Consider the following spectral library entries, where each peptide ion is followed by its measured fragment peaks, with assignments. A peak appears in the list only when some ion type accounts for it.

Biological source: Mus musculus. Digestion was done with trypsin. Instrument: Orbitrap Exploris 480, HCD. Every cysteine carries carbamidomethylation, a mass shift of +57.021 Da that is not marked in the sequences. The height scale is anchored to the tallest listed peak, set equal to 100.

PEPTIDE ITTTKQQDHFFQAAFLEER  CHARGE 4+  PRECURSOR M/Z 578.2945
- [175.120, 18] <y1>
- [187.144, 13] <a2>
- [215.139, 16] <b2>
- [233.165, 11] <int(FL-CO)>
- [261.161, 5] <int(FL)>
- [304.161, 30] <y2>
- [347.180, 8] <y5(2+)>
- [415.193, 6] <y3-H2O>
- [433.204, 51] <y3>
- [527.266, 9] <b9(2+)>
- [546.287, 65] <y4>
- [600.803, 15] <b10(2+)>
- [674.336, 16] <b11(2+)>
- [693.356, 100] <y5>
- [729.362, 6] <b12-H2O(2+)>
- [738.367, 35] <b12(2+)>
- [764.389, 23] <y6>
- [773.884, 28] <b13(2+)>
- [800.897, 5] <b14-NH3(2+)>
- [809.401, 9] <b14(2+)>
- [809.905, 14] <b14(2+) isotope>
- [835.427, 12] <y7>
- [1053.534, 4] <b9>
Estimated confidence: 0.99

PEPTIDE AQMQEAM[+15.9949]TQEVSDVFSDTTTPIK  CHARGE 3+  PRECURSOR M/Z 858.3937
- [183.077, 15] <b2-NH3>
- [200.102, 37] <b2>
- [230.115, 7] <int(TQ)>
- [258.110, 10] <int(QE)>
- [260.107, 7] <int(QM)>
- [302.133, 8] <int(VSD)>
- [331.146, 12] <b3>
- [357.249, 40] <y3>
- [359.155, 7] <int(TQE)>
- [458.297, 12] <y4>
- [459.208, 8] <b4>
- [559.349, 7] <y5>
- [588.248, 14] <b5>
- [659.284, 17] <b6>
- [660.388, 15] <y6>
- [775.416, 16] <y7>
- [806.330, 19] <b7>
- [862.451, 55] <y8>
- [991.506, 7] <y9-H2O>
- [1009.517, 100] <y9>
- [1035.425, 13] <b9>
- [1108.604, 15] <y10>
- [1146.467, 9] <b10-H2O>
- [1164.470, 26] <b10>
- [1223.613, 16] <y11>
- [1310.647, 49] <y12>
- [1409.702, 12] <y13>
- [1465.570, 8] <b13>
Estimated confidence: 0.99

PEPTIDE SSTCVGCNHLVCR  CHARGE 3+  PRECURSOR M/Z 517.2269
- [175.072, 20] <b2>
- [175.120, 11] <y1>
- [218.059, 5] <int(GC)>
- [232.112, 21] <int(CV-CO)>
- [234.091, 4] <int(TC-CO)>
- [244.076, 5] <int(TC-H2O)>
- [258.109, 10] <b3-H2O>
- [260.107, 6] <int(CV)>
- [262.086, 21] <int(TC)>
- [318.125, 4] <y2-NH3>
- [335.149, 18] <y2>
- [342.685, 4] <y5(2+)>
- [399.706, 5] <y6(2+)>
- [425.526, 5] <y10(3+)>
- [434.218, 29] <y3>
- [471.206, 5] <y7-NH3(2+)>
- [479.722, 9] <y7(2+)>
- [499.719, 12] <y8-NH3(2+)>
- [508.232, 100] <y8(2+)>
- [547.302, 29] <y4>
- [557.766, 77] <y9(2+)>
- [629.270, 15] <y10-NH3(2+)>
- [637.781, 56] <y10(2+)>
- [684.364, 20] <y5>
- [688.306, 23] <y11(2+)>
- [798.404, 16] <y6>
- [941.411, 4] <y7-NH3>
- [958.428, 8] <y7>
- [998.434, 4] <y8-NH3>
- [1015.456, 45] <y8>
- [1114.520, 12] <y9>
Estimated confidence: 0.99